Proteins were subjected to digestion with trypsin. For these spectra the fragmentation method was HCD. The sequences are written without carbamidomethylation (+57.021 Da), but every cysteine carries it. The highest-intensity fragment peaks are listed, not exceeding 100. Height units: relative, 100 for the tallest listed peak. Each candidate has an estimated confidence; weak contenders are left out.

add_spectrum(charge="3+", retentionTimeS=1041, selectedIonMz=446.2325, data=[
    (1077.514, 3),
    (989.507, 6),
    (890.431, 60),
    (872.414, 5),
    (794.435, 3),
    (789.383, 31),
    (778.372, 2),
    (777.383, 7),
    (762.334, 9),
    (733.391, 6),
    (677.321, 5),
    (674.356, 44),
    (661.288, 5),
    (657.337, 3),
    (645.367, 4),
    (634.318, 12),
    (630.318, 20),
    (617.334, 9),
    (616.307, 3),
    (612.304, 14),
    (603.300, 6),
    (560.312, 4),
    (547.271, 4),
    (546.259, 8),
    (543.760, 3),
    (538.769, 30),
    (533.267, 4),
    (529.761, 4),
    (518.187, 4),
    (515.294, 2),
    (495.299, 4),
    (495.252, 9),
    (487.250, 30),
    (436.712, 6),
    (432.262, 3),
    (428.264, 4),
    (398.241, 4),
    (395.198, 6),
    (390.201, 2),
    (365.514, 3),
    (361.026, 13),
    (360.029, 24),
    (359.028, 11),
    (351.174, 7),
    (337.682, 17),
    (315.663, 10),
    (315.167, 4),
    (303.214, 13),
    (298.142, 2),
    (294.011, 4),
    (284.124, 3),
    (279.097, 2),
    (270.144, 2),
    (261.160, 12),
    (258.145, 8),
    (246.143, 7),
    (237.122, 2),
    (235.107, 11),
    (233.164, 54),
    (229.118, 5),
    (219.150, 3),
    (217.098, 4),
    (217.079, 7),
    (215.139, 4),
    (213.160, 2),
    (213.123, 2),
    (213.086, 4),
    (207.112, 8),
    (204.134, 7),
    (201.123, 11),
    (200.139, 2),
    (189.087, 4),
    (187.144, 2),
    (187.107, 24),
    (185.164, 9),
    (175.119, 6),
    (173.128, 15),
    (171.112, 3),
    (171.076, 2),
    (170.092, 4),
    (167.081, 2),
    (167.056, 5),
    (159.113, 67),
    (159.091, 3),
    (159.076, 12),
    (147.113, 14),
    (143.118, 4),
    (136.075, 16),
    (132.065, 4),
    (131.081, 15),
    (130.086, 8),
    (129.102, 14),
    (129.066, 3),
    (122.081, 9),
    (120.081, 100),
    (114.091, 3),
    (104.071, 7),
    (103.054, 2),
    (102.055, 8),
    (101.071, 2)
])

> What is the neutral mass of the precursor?
Using (m/z − 1.00728) × 3, the mass is 1335.676 Da.

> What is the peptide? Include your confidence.
1. IFSVTN(+0.98)GGQERK | 99%

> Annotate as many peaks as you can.
immonium F 120.081
int SV-CO 159.113
y8 890.431
a2 233.164
y6 674.356
y7 789.383
y10 2+ 538.769
int SV 187.107
y6 2+ 337.682
int VT-CO 173.128
y1 147.113
y11 2+ 612.304
y1-H2O 129.102
y2 303.214
b2 261.160
int FS 235.107
int VT 201.123
y9 2+ 495.252
y5 617.334
immonium E 102.055
y1-NH3 130.086
int FS-CO 207.112
b8 777.383
int TN(+0.98) 217.079
y8-H2O 2+ 436.712
y9 989.507
y11-H2O 2+ 603.300
y7 2+ 395.198
y8-H2O 872.414
int FS-H2O 217.098
int TN(+0.98)-CO 189.087
y10-H2O 2+ 529.761
y4 560.312
y6-NH3 657.337
immonium Q 101.071